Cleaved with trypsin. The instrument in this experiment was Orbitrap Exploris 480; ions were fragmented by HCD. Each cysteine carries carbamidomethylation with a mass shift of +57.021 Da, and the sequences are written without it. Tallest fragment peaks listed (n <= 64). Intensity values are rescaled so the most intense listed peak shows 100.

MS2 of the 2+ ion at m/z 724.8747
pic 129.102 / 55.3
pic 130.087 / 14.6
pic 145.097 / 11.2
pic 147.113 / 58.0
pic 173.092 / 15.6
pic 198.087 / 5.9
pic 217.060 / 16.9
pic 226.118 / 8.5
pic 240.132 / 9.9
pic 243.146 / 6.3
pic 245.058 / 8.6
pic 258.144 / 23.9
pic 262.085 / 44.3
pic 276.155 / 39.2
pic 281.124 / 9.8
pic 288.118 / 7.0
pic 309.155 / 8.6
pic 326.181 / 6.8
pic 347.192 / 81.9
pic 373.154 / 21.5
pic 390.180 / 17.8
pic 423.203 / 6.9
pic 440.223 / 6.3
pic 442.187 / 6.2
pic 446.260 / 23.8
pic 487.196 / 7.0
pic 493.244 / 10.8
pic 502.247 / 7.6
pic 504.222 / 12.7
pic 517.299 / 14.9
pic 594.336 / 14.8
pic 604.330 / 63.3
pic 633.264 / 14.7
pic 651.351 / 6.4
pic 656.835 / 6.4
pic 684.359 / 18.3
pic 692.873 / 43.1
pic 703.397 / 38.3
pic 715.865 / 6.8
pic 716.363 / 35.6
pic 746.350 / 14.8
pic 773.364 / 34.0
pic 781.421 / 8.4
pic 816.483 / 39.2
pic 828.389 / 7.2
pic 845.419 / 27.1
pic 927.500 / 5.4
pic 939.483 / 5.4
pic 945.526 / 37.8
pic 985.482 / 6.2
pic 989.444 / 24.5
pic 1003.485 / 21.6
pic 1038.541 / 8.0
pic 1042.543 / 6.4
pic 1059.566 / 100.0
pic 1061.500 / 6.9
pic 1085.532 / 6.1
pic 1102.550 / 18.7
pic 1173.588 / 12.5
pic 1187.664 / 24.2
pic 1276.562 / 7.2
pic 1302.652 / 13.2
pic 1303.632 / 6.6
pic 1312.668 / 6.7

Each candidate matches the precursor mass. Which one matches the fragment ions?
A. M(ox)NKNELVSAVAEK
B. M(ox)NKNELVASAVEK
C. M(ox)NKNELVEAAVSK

Option: A; peptide: M(ox)NKNELVSAVAEK. Count the b and y ions that match: 23 for A, 21 for B and 16 for C.

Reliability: high
Peak labels:
147.113  y1
276.155  y2
347.192  y3
446.260  y4
517.299  y5
604.330  y6
703.397  y7
816.483  y8
945.526  y9
1059.566  y10
1187.664  y11
594.336  y11^2
651.351  y12^2
262.085  b2
390.180  b3
504.222  b4
633.264  b5
746.350  b6
845.419  b7
1003.485  b9
502.247  b9^2
1102.550  b10
1173.588  b11
129.102  y1-H2O
130.087  y1-NH3
258.144  y2-H2O
1042.543  y10-NH3
198.087  b2-CH4SO
245.058  b2-NH3
326.181  b3-CH4SO
373.154  b3-NH3
440.223  b4-CH4SO
487.196  b4-NH3
781.421  b7-CH4SO
828.389  b7-NH3
939.483  b9-CH4SO
985.482  b9-H2O
493.244  b9-H2O^2
1085.532  b10-NH3
692.873  precursor-CH4SO^2
715.865  precursor-H2O^2
716.363  precursor-NH3^2
243.146  internal NK